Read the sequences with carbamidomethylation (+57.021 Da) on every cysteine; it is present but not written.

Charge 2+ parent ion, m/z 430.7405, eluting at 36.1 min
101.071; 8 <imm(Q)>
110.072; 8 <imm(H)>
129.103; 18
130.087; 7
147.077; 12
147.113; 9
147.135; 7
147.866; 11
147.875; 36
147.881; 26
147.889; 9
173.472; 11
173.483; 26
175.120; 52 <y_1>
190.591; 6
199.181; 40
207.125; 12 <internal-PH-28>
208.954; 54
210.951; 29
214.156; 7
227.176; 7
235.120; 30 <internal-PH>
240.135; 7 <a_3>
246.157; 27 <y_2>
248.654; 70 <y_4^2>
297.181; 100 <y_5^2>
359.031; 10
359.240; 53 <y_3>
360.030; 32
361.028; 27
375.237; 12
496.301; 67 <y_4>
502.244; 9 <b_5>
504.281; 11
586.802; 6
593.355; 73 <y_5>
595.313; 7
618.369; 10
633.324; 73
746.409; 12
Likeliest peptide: [Gln->pyro-Glu]-QGVPHIAR - 99%
Modifications: cyclisation to pyroglutamate on the N-terminus | Molecular formula: C38H61N13O10 | Calculated monoisotopic mass: 859.4664 Da | Precursor mass error: +0.0 ppm | Backbone bonds with an ion: 5 of 7 | From protein: Transketolase (tkt, Q728S3) | Position in protein: 522-529 | Observed mass: 859.466 Da | Residues the ladder does not order: Q1-V3

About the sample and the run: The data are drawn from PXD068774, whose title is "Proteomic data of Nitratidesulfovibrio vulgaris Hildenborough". Source species: Nitratidesulfovibrio vulgaris str. Hildenborough. The study examines how the sulfonamide antibiotic sulfamethoxazole (SMX) affects the physiology and proteome of the sulfate-reducing bacterium Nitratidesulfovibrio vulgaris Hildenborough, which transforms SMX anaerobically. Triplicate cultures grown on hydrogen plus acetate with sulfate, with or without 100 µM SMX, and SMX cultures grown with lactate and sulfate were harvested in stationary phase for label-free shotgun proteomics. Experimental condition: strain: Hildenborough DSM 644; material: whole cell pellet; treatment: no sulfamethoxazole; dose: 0 µM; medium: hydrogen, acetate, sulfate; time: day 31, late stationary phase; extract: tryptic digest of crude extract. The proteins had been digested by trypsin. Precursors were fragmented using HCD; instrument: Orbitrap Fusion.